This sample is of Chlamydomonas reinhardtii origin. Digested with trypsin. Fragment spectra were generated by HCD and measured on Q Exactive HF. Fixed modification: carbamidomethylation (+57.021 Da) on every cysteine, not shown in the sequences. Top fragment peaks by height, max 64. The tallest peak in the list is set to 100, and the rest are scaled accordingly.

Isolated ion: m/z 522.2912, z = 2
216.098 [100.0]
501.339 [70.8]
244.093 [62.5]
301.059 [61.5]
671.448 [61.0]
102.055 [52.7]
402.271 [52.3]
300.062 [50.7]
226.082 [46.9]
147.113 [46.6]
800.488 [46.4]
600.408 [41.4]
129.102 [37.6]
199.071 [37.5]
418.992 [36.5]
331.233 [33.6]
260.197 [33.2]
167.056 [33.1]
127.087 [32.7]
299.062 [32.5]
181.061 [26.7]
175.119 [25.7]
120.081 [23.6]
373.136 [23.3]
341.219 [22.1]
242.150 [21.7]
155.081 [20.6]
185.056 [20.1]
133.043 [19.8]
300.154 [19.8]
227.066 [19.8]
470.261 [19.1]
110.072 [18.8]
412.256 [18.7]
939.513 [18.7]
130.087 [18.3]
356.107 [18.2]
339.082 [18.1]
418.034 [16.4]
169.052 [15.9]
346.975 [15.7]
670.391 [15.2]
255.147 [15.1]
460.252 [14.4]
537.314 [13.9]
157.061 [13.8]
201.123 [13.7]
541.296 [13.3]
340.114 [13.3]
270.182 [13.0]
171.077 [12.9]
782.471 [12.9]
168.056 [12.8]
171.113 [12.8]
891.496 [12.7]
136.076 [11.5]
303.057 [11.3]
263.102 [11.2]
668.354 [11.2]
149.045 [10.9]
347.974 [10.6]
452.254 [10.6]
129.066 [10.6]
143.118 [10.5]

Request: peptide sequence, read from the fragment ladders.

For precursor m/z 522.2912 and charge 2+: neutral mass 1042.568 Da.

Beginning at water plus a proton (19.018), read the y ions from the C-terminus:
y1 147.113: +128.095 = K
y2 260.197: +113.084 = L/I
y3 331.233: +71.036 = A
y4 402.271: +71.038 = A
y5 501.339: +99.068 = V
y6 600.408: +99.069 = V
y7 671.448: +71.040 = A
y8 800.488: +129.040 = E
MH+ - last y ion: 243.09 = maybe D + Q, or E + N, or G + W; order not shown

The b series is read from the N-terminus and starts from a proton (1.007):
b2 244.093: +243.086 = maybe D + Q, or E + N, or G + W; order not shown
b3 373.136: +129.043 = E

Combined: {243.086}EAVVAALK. These steps give only the mass of each gap. I and L are not distinguished.

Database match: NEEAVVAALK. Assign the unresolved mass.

The gap of 243.086 is NE, calculated 243.086.
Calculated mass 1042.566 Da; observed 1042.568 Da.

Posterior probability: 99%
What each peak is:
| m/z | ion |
|---|---|
| 216.098 | a2 |
| 501.339 | y5 |
| 244.093 | b2 |
| 671.448 | y7 |
| 102.055 | E immonium |
| 402.271 | y4 |
| 226.082 | b2-H2O |
| 147.113 | y1 |
| 800.488 | y8 |
| 600.408 | y6 |
| 129.102 | y1-H2O |
| 331.233 | y3 |
| 260.197 | y2 |
| 373.136 | b3 |
| 341.219 | internal AVVA |
| 242.150 | internal VAA |
| 300.154 | internal EAV |
| 227.066 | b2-NH3 |
| 130.087 | y1-NH3 |
| 356.107 | b3-NH3 |
| 270.182 | internal AVV |
| 782.471 | y8-H2O |
| 171.113 | internal AV |
| 143.118 | internal AV-CO |